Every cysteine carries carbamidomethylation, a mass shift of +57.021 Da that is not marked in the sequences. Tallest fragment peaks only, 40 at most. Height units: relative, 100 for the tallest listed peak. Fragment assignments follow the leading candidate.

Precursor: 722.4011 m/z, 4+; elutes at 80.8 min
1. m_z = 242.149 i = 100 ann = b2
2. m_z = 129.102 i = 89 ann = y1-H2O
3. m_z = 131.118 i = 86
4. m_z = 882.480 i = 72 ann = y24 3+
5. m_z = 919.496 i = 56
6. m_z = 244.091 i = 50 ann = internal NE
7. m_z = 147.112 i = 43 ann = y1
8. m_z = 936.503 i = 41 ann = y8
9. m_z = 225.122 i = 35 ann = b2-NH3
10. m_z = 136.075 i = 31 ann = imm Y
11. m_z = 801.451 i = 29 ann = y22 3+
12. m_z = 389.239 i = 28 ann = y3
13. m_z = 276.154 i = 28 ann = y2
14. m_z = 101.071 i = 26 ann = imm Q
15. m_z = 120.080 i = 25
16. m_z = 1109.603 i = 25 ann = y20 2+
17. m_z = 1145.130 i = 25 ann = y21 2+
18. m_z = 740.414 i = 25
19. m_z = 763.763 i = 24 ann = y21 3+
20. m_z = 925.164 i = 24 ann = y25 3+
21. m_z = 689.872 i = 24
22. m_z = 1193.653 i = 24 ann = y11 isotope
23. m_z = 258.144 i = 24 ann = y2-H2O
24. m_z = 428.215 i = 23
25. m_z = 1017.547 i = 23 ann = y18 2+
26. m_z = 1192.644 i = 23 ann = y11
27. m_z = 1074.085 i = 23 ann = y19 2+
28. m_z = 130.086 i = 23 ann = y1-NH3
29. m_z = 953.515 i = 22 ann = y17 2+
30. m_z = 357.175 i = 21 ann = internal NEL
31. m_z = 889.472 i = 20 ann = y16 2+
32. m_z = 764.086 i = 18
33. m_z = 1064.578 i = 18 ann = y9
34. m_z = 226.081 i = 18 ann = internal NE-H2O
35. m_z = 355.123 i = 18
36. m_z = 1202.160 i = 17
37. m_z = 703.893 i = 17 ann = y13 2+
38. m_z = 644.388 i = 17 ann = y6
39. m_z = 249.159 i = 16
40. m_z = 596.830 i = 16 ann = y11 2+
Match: IQNELAAIQKELETLGAKYEAAILEK
Confidence in the match: 99%
Mods: none | Theoretical neutral mass: 2885.5750 Da | Error: +0.1 ppm | Protein match: Dynein axonemal heavy chain 10 (DNAH10, Q8IVF4) | Organism: Homo sapiens | Neutral mass: 2885.575 Da | Order taken from the database: N3-E4, E11-E13, T14-L15, G16-A17, Y19-E20, A21-I23

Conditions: The sample analysed here came from Homo sapiens. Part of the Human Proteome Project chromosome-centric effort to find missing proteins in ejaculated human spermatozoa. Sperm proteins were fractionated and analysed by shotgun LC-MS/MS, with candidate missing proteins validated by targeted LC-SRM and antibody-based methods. Sample conditions: material: ejaculated spermatozoa. Protein cleavage by trypsin. Fragmentation type: HCD.